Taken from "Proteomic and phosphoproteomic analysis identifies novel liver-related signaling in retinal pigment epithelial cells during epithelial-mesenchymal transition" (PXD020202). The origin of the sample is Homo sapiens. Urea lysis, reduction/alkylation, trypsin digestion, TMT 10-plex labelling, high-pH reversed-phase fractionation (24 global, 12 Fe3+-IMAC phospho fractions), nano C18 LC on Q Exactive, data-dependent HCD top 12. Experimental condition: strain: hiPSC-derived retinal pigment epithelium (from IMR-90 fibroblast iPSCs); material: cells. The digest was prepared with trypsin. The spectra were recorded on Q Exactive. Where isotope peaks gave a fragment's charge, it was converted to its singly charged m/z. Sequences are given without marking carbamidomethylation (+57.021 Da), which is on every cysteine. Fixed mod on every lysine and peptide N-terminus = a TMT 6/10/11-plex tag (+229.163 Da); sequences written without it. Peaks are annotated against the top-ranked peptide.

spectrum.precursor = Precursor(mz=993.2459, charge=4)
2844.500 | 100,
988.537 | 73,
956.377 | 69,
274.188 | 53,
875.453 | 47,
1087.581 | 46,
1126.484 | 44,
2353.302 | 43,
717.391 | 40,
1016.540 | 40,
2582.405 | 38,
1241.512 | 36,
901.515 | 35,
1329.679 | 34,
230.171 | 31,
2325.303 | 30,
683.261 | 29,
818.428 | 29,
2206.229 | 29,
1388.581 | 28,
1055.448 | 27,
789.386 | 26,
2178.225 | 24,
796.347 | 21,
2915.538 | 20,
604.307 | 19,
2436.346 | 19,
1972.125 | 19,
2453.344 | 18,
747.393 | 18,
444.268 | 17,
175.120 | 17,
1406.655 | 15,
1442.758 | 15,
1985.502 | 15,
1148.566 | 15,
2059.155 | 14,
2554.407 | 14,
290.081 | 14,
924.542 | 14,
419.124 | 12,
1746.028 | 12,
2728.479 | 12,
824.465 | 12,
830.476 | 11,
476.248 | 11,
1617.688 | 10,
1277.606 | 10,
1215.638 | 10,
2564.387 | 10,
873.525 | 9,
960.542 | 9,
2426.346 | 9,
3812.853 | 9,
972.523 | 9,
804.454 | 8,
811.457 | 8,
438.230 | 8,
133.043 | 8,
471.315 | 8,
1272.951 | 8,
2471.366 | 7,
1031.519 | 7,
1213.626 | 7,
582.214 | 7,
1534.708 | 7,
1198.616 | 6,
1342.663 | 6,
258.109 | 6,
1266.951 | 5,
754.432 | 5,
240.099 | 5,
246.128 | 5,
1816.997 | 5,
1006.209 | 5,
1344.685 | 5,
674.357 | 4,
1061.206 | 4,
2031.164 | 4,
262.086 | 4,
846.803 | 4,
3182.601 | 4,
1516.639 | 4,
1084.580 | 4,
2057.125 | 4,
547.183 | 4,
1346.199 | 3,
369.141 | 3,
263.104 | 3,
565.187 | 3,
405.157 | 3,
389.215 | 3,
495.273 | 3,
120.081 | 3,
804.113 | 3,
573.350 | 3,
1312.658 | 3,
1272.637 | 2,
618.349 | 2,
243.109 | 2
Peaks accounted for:
mz,ion
175.12,y1
582.21,y4
683.26,y5
796.35,y6
956.38,y7
1055.45,y8
1126.48,y9
1241.51,y10
1388.58,y11
1516.64,y12
1617.69,y13
1061.21,y22+++
444.27,b2
674.36,b4
789.39,b5
1031.52,b7
1746.03,b9
873.53,b9++
1972.13,b11
2059.16,b12
2206.23,b13
2353.30,b14
2582.41,b16
2844.50,b18
2915.54,b19
972.52,b19+++
405.16,y3-NH3
565.19,y4-NH3
2436.35,b15-H2O
2564.39,b16-H2O
2031.16,a12
2178.23,a13
2325.30,a14
2554.41,a16
1985.50,parent++
262.09,TC internal
263.10,FD internal
120.08,Imm-F
133.04,Imm-C(cam)
230.17,cleaved tag
Peptide: VDTEDIEKKPESFFTQFDAVCLTCCSR
Confidence: 0.99
Runners-up: -
Modified residues: only the fixed ones
Precursor mass error: -0.6 ppm
Cleavages seen: 19 of 26
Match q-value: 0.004
Source protein: SUMO-activating enzyme subunit 1 (SAE1, Q9UBE0)
Location: 110-136
Taxon: Homo sapiens
Measured neutral mass: 3968.954 Da
Order taken from the database: V1-D2, T3-E4, I6-E7, P10-E11, C24-S26